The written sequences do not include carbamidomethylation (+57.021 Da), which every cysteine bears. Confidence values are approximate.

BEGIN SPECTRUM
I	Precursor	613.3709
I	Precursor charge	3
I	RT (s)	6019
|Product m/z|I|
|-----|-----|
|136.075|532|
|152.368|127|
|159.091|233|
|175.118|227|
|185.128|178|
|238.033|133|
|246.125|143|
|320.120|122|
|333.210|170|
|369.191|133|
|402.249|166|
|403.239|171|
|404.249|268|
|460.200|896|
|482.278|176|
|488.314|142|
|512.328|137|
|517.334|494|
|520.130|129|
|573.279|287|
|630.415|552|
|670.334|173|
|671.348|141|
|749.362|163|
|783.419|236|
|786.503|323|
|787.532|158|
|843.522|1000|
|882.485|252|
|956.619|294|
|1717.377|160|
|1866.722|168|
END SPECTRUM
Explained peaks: y9 = 843.522 | b3 = 460.200 | y6 = 630.415 | y5 = 517.334 | y8 = 786.503 | y10 = 956.619 | b4 = 573.279 | y4 = 404.249 | b7 = 882.485 | b6 = 783.419 | imm(W) = 159.091 | LA internal = 185.128 | b5 = 670.334 | y3 = 333.210
Leading candidate: WLCLPIVIGGVILASVK [0.99]
Modifications: only the fixed ones
Chemical formula: C88H148N20O20S
Theoretical neutral mass: 1837.0899 Da
Mass error: +0.5 ppm
Bond coverage: 11 of 16
Protein match: Phosphoenolpyruvate/phosphate translocator (Tpt1, Q84XB7)
Neutral mass: 1837.091 Da

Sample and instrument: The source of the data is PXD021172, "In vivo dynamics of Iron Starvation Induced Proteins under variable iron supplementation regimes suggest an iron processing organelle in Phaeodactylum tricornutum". Biological source: Phaeodactylum tricornutum. Sample details: material: cells. Digestion enzyme: trypsin. Instrument for these spectra: Q Exactive Plus.